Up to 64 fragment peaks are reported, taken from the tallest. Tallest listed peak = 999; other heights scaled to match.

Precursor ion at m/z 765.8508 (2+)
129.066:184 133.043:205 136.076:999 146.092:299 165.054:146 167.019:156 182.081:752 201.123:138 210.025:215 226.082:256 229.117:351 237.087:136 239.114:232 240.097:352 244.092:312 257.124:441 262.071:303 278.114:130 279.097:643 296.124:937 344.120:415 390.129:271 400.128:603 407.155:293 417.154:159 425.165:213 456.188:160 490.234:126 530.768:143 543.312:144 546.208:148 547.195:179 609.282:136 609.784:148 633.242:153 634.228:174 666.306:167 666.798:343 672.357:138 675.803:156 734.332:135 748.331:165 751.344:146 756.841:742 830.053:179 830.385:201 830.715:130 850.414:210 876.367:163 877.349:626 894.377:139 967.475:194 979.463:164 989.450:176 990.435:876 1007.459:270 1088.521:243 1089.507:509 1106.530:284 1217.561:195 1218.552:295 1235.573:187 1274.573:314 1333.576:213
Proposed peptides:
1. QQC(cam)FSKDIVENY (very high)
Calculated monoisotopic mass: 1529.6820 Da | Precursor error: +3.3 ppm | Intensity explained: 77% | Bond coverage: 8 of 11 | Protein's organism: Homo sapiens | Neutral mass: 1529.687 Da | Termini: one end was not made by the enzyme | Residues the ladder does not order: S5-D7
Peaks accounted for: immonium C(cam) = 133.043, immonium Y = 136.076, y(1) = 182.081, int. DI-CO = 201.123, int. EN-H2O = 226.082, int. DI = 229.117, b(2)-H2O = 239.114, b(2)-NH3 = 240.097, int. EN = 244.092, b(2) = 257.124, y(2)-H2O = 278.114, y(2)-NH3 = 279.097, y(2) = 296.124, b(3)-NH3 = 400.128, y(3)-H2O = 407.155, b(3) = 417.154, y(3) = 425.165, b(4)-H2O = 546.208, b(4)-NH3 = 547.195, b(10)-H2O++ = 609.282, b(10)-H2O++ isotope = 609.784, b(5)-H2O = 633.242, b(5)-NH3 = 634.228, b(11)-H2O++ = 666.306, b(11)-NH3++ = 666.798, y(6)-H2O = 734.332, precursor-H2O++ = 756.841, b(7)-H2O = 876.367, b(7)-NH3 = 877.349, b(7) = 894.377, y(8) = 967.475, a(8) = 979.463, b(8)-H2O = 989.450, b(8)-NH3 = 990.435, b(8) = 1007.459, b(9)-H2O = 1088.521, b(9)-NH3 = 1089.507, b(9) = 1106.530, b(10)-H2O = 1217.561, b(10)-NH3 = 1218.552, b(10) = 1235.573, y(10) = 1274.573

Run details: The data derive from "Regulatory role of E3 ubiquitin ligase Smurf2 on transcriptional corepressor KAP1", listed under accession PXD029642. Material from Homo sapiens was analysed. HEK293T cells co-transfected (PEI); NP-40 lysis; anti-FLAG (or anti-MYC) immunoprecipitation; urea elution; LC-MS/MS on Q Exactive; Proteome Discoverer searches including GlyGly (ubiquitin remnant) and phospho modifications. Sample conditions: strain: HEK293T; material: cells; genotype: FLAG-KAP1 overexpression. Protease for the digest: trypsin. Spectra were recorded on Q Exactive using HCD fragmentation.